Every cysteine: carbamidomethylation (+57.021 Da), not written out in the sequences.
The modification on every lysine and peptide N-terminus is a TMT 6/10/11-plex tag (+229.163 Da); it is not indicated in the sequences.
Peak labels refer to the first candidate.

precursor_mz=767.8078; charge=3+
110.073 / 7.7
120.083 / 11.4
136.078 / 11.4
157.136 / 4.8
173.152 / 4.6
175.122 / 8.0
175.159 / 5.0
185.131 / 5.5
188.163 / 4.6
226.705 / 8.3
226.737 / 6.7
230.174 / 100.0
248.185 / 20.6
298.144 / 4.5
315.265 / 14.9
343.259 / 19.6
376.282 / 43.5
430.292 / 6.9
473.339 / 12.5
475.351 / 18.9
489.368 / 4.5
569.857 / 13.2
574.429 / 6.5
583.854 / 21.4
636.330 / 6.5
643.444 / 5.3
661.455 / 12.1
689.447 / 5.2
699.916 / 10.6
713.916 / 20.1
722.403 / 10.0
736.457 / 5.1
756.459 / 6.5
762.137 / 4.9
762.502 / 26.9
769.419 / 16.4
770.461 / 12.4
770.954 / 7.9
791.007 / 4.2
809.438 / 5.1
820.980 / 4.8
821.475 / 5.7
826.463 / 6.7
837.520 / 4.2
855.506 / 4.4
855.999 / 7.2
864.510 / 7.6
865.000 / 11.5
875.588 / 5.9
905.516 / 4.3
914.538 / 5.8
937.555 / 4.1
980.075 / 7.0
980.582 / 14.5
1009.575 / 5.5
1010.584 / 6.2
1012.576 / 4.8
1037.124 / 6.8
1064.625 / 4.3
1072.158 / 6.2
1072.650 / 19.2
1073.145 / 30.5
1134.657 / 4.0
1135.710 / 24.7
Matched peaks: 376.282 -> y1; 475.351 -> y2; 574.429 -> y3; 661.455 -> y4; 762.502 -> y5; 875.588 -> y6; 1135.710 -> y8; 980.075 -> y13++; 343.259 -> b1; 430.292 -> b2; 722.403 -> b4; 809.438 -> b5; 583.854 -> b6++; 713.916 -> b8++; 770.461 -> b9++; 820.980 -> b10++; 643.444 -> y4-H2O; 905.516 -> b12-NH3++; 315.265 -> a1; 762.137 -> precursor-NH3+++; 136.078 -> Imm-Y; 230.174 -> tag ion; 770.954 -> b9++ M+1; 821.475 -> b10++ M+1; 980.582 -> y13++ M+1
Interpretation: ISYESKPYITSVVK
Confidence in the match: secure
Other candidates: none close
Modified residues: only the fixed ones | Chemical formula: C99[13C]12H180N19[15N]3O29 | Error: +18.0 ppm | Intensity explained: 57% | Cleavages seen: 11 of 13 | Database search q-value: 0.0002 | Neutral mass: 2300.402 Da

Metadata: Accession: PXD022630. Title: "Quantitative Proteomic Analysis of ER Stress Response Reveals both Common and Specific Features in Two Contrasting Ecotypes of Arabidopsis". Biological source: Arabidopsis thaliana. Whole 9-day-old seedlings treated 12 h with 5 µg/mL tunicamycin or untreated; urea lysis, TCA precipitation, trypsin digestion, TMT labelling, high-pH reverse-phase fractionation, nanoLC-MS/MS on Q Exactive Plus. The sample: material: whole seedlings. Digested with trypsin. Fragmentation was carried out by HCD.